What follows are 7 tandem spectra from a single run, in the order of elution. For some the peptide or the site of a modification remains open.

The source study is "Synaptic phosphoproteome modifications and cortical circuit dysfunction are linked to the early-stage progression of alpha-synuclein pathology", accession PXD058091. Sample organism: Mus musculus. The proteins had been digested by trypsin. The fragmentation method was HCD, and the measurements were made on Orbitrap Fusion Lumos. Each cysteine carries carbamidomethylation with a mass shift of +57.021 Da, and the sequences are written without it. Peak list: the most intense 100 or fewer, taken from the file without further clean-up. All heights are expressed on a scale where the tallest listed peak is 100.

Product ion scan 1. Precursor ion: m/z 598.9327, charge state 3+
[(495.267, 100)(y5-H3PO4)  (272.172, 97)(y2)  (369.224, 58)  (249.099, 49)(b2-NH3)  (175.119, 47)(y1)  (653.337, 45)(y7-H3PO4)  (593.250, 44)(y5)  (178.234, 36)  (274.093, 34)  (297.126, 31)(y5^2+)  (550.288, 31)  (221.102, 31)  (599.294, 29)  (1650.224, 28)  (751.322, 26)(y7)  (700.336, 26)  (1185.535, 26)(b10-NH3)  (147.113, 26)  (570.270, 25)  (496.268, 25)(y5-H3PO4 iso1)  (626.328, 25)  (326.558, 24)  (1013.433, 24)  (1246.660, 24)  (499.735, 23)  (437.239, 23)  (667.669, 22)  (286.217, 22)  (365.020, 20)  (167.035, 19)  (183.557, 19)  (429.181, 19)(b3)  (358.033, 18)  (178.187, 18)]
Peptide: QHYQKETESAPGS(+79.97)PR - 90%
Intensity explained: 46%; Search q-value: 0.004; Protein match: La-related protein 1 (Larp1, Q6ZQ58); Organism: Mus musculus; Residues whose order the peaks leave open: Q1-Y3, Q4-E8, S9-A10, P11-S13

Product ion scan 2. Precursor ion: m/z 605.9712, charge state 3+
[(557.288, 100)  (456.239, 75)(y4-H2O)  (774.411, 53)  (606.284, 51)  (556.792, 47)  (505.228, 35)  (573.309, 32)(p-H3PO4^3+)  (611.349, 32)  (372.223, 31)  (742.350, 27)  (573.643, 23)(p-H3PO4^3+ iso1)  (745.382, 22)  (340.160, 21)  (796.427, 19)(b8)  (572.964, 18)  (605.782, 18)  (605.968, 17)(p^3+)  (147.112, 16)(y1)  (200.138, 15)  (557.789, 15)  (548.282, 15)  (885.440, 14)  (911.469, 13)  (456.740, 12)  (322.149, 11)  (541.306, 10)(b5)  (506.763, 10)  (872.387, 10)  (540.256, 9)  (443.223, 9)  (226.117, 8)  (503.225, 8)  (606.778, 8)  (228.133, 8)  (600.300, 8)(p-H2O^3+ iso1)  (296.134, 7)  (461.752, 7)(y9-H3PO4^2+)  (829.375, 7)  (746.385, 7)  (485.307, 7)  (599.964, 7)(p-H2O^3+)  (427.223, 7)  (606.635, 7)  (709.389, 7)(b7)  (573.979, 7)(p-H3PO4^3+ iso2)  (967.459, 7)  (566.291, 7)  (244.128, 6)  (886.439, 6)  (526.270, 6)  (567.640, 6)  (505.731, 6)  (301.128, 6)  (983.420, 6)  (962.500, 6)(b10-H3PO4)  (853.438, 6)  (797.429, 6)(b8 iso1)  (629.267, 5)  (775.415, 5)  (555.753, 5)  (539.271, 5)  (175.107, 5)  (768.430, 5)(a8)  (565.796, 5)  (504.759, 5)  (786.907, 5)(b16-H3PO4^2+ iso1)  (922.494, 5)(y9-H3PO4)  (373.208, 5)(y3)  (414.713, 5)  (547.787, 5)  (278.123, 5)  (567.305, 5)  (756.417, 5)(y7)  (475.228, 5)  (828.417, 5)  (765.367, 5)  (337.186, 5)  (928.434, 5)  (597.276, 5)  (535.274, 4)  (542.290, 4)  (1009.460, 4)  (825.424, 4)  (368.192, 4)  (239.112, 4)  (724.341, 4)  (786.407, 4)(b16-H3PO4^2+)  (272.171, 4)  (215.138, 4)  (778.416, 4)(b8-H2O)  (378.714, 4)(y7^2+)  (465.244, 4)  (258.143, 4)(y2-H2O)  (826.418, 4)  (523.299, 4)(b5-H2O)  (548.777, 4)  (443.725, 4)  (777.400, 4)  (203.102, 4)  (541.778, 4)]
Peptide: RLPSSPASPS(+79.97)PKGTPEK - 90%
Intensity explained: 25%; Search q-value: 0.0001; Protein match: Band 4.1-like protein 1 (Epb41l1, Q9Z2H5); Organism: Mus musculus; Residues whose order the peaks leave open: R1-S5, P6-A7, P9-S10, P11-T14, P15-E16

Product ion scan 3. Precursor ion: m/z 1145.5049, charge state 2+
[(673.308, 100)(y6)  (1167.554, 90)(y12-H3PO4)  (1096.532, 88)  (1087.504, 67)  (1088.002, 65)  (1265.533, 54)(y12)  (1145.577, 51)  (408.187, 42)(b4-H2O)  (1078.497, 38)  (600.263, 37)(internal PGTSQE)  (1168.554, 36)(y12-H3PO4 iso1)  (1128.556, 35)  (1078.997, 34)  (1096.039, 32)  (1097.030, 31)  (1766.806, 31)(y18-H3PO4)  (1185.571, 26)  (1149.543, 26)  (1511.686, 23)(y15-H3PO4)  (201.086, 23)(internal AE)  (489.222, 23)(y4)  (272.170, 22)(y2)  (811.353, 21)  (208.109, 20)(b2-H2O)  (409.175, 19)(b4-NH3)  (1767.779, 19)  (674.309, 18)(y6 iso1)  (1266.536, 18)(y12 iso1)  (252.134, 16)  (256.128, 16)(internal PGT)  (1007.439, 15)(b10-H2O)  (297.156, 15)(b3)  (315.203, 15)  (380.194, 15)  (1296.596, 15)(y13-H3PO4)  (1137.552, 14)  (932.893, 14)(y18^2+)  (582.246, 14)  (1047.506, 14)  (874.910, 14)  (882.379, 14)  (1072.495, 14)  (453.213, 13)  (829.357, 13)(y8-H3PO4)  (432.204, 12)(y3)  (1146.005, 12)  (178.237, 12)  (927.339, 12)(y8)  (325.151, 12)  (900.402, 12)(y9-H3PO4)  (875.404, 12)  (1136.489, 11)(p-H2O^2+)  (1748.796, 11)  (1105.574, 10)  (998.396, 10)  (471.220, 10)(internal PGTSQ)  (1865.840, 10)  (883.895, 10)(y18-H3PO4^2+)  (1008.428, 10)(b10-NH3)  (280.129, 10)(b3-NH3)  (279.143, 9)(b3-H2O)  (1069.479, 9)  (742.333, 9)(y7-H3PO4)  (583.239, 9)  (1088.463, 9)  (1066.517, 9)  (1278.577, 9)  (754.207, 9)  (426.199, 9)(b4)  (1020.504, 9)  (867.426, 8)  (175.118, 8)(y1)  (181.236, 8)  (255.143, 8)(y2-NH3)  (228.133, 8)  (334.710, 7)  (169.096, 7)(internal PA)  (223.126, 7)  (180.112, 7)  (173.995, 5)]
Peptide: QPAEPGTSQEPGLASS(+79.97)PSGCPR - 85%; else other - 15%
Intensity explained: 47%; Protein match: ATP-binding cassette sub-family A member 2 (Abca2, P41234); Organism: Mus musculus; Residues whose order the peaks leave open: Q1-A3, P5-E10, P11-A14, S15-S16, P17-S18

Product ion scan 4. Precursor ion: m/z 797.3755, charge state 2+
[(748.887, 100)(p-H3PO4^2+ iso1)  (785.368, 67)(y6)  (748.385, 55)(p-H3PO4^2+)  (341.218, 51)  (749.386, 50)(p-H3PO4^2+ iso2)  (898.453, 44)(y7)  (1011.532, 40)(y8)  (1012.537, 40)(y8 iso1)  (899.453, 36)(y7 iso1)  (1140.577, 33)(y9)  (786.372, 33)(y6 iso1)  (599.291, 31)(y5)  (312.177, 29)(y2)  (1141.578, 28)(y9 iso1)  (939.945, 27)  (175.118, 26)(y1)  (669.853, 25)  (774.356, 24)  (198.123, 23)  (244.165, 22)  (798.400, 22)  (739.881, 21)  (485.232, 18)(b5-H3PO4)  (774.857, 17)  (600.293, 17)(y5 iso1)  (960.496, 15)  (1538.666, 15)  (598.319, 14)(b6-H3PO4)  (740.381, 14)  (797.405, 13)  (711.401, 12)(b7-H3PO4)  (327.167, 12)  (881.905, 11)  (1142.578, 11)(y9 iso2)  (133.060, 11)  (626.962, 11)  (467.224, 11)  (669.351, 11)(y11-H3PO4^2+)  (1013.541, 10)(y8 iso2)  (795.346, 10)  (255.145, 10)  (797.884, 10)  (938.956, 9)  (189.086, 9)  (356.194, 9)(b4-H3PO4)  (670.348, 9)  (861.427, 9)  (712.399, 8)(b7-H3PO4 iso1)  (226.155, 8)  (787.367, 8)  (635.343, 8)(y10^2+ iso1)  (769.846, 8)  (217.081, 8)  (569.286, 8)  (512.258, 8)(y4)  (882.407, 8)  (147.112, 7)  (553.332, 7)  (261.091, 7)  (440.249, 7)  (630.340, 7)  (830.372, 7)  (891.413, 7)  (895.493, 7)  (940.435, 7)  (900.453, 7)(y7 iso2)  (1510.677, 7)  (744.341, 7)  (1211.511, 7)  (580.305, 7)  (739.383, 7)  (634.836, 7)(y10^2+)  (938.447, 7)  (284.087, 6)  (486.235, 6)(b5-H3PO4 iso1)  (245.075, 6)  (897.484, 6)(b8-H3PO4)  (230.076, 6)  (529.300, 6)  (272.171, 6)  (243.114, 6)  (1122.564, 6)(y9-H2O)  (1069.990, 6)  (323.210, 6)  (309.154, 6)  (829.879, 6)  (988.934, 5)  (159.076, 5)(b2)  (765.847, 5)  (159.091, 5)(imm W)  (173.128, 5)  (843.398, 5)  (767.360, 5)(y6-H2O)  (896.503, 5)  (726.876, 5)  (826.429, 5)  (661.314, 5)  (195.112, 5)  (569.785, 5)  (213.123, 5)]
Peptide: TGS(+79.97)KELLWSAEHR - 95%
Intensity explained: 54%; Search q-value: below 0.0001; Protein match: PEX5-related protein (Pex5l, Q8C437); Organism: Mus musculus; Residues whose order the peaks leave open: T1-G2, A10-E11

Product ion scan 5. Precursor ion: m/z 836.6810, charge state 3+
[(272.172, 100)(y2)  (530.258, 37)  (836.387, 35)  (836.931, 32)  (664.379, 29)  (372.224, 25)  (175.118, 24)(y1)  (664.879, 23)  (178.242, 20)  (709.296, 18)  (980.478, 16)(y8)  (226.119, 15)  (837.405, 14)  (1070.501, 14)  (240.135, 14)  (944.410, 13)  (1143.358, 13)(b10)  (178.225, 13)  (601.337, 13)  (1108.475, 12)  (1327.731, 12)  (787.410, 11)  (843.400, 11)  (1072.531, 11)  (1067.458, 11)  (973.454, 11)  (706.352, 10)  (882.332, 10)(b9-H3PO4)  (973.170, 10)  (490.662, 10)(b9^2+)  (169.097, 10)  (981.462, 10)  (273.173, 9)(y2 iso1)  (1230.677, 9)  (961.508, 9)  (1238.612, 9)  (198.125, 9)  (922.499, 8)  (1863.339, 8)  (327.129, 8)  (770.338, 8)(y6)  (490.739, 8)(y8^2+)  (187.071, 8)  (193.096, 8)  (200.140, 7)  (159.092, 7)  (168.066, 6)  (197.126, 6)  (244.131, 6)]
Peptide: S(+79.97)QNSHGSSDYINASPIMDHDPR - 40%; else SQNSHGSSDYINAS(+79.97)PIMDHDPR - 20%; else SQNS(+79.97)HGSSDYINASPIMDHDPR - 10%; else SQNSHGSS(+79.97)DYINASPIMDHDPR - 5%; else other - 25%

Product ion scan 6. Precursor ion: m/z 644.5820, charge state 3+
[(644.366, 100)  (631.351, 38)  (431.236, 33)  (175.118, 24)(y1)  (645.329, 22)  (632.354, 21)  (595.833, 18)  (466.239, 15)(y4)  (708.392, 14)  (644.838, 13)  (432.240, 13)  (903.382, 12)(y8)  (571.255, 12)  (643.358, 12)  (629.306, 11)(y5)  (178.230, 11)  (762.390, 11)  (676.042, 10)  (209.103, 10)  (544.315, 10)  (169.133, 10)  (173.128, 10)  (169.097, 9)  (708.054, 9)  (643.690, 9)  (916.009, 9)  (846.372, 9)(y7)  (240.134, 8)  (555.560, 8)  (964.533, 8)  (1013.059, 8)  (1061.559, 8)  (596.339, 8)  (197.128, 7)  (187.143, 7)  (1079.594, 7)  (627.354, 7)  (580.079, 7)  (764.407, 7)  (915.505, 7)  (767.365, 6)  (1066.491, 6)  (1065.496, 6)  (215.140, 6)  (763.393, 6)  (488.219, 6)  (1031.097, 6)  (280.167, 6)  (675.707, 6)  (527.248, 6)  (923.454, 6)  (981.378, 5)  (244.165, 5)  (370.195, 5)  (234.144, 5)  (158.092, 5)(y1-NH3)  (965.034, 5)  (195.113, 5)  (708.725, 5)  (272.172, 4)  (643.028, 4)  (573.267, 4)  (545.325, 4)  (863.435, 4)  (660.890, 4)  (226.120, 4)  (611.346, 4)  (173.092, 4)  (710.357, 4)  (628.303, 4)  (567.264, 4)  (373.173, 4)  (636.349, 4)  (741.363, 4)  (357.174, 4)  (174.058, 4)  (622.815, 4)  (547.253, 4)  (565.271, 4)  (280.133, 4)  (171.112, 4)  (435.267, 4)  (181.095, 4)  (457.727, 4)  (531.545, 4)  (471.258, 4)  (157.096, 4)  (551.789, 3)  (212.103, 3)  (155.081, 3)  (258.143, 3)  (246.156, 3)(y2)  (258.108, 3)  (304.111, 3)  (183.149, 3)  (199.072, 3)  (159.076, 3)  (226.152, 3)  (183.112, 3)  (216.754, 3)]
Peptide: S(+79.97)CSLDLGDTGGCYGYAR - 50%; else SCS(+79.97)LDLGDTGGCYGYAR - 20%; else SCSLDLGDT(+79.97)GGCYGYAR - 15%
Protein match: Leucine-rich repeat and fibronectin type-III domain-containing protein 4 (Lrfn4, Q80XU8); Organism: Mus musculus

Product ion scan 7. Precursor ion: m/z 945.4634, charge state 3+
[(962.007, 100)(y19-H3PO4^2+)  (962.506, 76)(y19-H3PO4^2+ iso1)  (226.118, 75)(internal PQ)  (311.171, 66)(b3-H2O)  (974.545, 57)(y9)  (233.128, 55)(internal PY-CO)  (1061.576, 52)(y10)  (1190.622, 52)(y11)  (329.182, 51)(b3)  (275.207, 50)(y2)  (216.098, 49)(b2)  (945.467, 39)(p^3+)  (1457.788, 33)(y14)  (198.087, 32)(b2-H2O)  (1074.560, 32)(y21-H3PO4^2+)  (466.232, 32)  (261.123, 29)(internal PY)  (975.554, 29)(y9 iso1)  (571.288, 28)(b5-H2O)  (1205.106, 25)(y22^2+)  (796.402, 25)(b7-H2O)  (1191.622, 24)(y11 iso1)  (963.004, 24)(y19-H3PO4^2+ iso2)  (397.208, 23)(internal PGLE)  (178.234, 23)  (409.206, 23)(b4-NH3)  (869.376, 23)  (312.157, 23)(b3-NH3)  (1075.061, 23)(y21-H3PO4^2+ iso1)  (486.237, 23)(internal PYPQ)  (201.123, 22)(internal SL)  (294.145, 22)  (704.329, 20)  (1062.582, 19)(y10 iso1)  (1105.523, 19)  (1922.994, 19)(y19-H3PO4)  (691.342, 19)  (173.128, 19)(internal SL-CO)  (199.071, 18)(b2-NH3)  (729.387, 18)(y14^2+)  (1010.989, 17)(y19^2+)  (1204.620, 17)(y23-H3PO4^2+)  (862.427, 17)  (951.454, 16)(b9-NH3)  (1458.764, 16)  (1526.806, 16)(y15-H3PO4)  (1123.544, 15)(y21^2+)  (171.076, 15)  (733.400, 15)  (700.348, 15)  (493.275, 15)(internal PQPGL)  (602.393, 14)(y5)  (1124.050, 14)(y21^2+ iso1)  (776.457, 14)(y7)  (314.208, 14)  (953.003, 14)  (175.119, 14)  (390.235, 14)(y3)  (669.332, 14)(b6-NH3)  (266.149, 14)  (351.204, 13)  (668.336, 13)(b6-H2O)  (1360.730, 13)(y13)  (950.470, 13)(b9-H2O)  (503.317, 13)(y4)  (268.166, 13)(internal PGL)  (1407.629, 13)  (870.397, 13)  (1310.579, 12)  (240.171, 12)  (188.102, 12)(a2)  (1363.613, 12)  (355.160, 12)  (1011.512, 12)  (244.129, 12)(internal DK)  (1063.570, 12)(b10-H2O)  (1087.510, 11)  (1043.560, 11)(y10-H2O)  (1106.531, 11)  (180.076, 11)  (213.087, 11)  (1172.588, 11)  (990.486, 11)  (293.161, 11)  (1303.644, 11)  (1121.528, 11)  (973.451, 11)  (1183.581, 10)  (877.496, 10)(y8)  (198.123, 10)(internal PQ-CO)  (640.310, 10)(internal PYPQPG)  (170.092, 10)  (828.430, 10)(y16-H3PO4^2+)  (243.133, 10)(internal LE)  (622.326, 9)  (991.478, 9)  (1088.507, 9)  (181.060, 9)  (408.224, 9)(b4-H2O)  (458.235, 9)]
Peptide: QSLPYPQPGLES(+79.97)PGIESPTSSVLDKK - 99%
Intensity explained: 73%; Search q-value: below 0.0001; Protein match: Volume-regulated anion channel subunit LRRC8B (Lrrc8b, Q5DU41); Organism: Mus musculus; Residues whose order the peaks leave open: Q1-S2, P6-Q7, P8-S12, G14-I15